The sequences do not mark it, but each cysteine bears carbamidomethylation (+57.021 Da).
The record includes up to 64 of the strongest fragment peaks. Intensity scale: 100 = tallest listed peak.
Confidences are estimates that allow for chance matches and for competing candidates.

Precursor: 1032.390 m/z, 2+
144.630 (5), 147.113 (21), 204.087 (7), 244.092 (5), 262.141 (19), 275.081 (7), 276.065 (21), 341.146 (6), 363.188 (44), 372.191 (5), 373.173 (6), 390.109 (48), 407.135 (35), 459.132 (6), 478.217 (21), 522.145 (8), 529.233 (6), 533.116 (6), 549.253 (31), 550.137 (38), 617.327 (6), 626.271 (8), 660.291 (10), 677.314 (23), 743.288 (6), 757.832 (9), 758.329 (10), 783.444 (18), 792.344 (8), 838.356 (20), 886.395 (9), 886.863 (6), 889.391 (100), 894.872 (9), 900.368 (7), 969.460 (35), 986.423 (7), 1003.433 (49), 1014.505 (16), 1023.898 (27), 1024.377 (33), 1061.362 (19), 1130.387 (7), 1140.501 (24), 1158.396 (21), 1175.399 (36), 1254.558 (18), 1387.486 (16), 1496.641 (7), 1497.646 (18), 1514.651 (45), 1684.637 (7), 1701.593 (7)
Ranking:
#1 CDNCPYNHNPDQADTDK (confidence 99%)
PTMs: only the fixed ones
Molecular formula: C81H118N26O34S2
Theoretical neutral mass: 2062.7745 Da
Intensity explained: 72%
Backbone bonds with an ion: 13 of 16
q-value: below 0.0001
Protein's organism: Mus musculus
Observed mass: 2062.765 Da
Stretches of unproven order: C1-D2, P5-N7
Peak identities:
144.630 5 ?
147.113 21 y1
204.087 7 ?
244.092 5 internal DQ
262.141 19 y2
275.081 7 internal NC
276.065 21 b2
341.146 6 internal PDQ
363.188 44 y3
372.191 5 ?
373.173 6 ?
390.109 48 b3
407.135 35 ?
459.132 6 ?
478.217 21 y4
522.145 8 a4
529.233 6 ?
533.116 6 b4-NH3
549.253 31 y5
550.137 38 b4
617.327 6 ?
626.271 8 internal PYNHN
660.291 10 y6-NH3
677.314 23 y6
743.288 6 ?
757.832 9 y13^2
758.329 10 y13^2+i
783.444 18 ?
792.344 8 y7
838.356 20 ?
886.395 9 ?
886.863 6 ?
889.391 100 y8
894.872 9 y15^2
900.368 7 ?
969.460 35 ?
986.423 7 y9-NH3
1003.433 49 y9
1014.505 16 ?
1023.898 27 parent-NH3^2
1024.377 33 ?
1061.362 19 b8
1130.387 7 ?
1140.501 24 y10
1158.396 21 ?
1175.399 36 b9
1254.558 18 ?
1387.486 16 b11
1496.641 7 y13-H2O
1497.646 18 y13-NH3
1514.651 45 y13
1684.637 7 ?
1701.593 7 b14

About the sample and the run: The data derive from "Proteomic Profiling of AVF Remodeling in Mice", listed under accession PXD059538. Species of origin: Mus musculus. Conditions of this sample: material: inferior vena cava tissue; time: postoperative day 7. Enzymatic digestion was performed using trypsin. The spectra were recorded on Q Exactive HF.